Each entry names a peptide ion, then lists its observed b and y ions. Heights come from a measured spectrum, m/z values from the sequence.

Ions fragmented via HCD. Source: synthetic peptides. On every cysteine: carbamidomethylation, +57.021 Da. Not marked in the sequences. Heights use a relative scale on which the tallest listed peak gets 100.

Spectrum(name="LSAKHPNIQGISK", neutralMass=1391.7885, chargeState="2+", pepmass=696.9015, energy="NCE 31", peaks=[
    (147.113,13.3,"y1"),
    (201.123,5.2,"b2"),
    (234.145,30.6,"y2"),
    (347.229,3.3,"y3"),
    (400.255,11.3,"b4"),
    (404.250,13.6,"y4"),
    (495.280,2.7,"b9++"),
    (497.277,13.4,"y9++"),
    (523.791,10.3,"b10++"),
    (532.309,5.3,"y5"),
    (537.314,12.9,"b5"),
    (561.325,6.5,"y10++"),
    (580.333,4.4,"b11++"),
    (596.844,11.6,"y11++"),
    (623.849,4.7,"b12++"),
    (640.359,13.1,"y12++"),
    (645.393,5.2,"y6"),
    (748.410,2.3,"b7"),
    (759.436,6.5,"y7"),
    (856.489,100.0,"y8"),
    (861.494,5.1,"b8"),
    (989.553,6.1,"b9"),
    (993.548,35.6,"y9"),
    (1046.574,8.4,"b10"),
    (1121.643,2.7,"y10"),
    (1159.658,11.8,"b11"),
    (1192.680,2.4,"y11")
])

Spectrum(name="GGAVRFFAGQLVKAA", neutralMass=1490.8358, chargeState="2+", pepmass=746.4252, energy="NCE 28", peaks=[
    (161.092,7.3,"y2"),
    (186.087,3.0,"b3"),
    (289.187,39.5,"y3"),
    (388.255,10.5,"y4"),
    (496.259,20.7,"b10++"),
    (501.340,2.9,"y5"),
    (552.801,32.2,"b11++"),
    (588.325,3.1,"b6"),
    (602.335,11.9,"b12++"),
    (666.383,7.1,"b13++"),
    (701.901,100.0,"b14++"),
    (806.431,8.4,"b8"),
    (991.511,29.9,"b10"),
    (1104.595,36.5,"b11"),
    (1203.663,80.1,"b12")
])

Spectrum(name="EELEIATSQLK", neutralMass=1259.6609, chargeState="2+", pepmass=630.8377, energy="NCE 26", peaks=[
    (147.113,4.2,"y1"),
    (259.092,33.5,"b2"),
    (260.197,4.5,"y2"),
    (324.190,0.7,"y6++"),
    (372.177,12.2,"b3"),
    (380.732,1.4,"y7++"),
    (388.255,3.1,"y3"),
    (445.253,0.8,"y8++"),
    (475.287,15.1,"y4"),
    (501.219,16.0,"b4"),
    (501.795,5.3,"y9++"),
    (566.316,0.3,"y10++"),
    (576.335,34.9,"y5"),
    (614.303,4.4,"b5"),
    (647.372,100.0,"y6"),
    (685.340,1.6,"b6"),
    (760.456,66.4,"y7"),
    (786.388,0.7,"b7"),
    (889.499,37.9,"y8"),
    (1001.479,0.3,"b9"),
    (1002.583,27.0,"y9"),
    (1114.563,0.3,"b10"),
    (1131.626,0.5,"y10")
])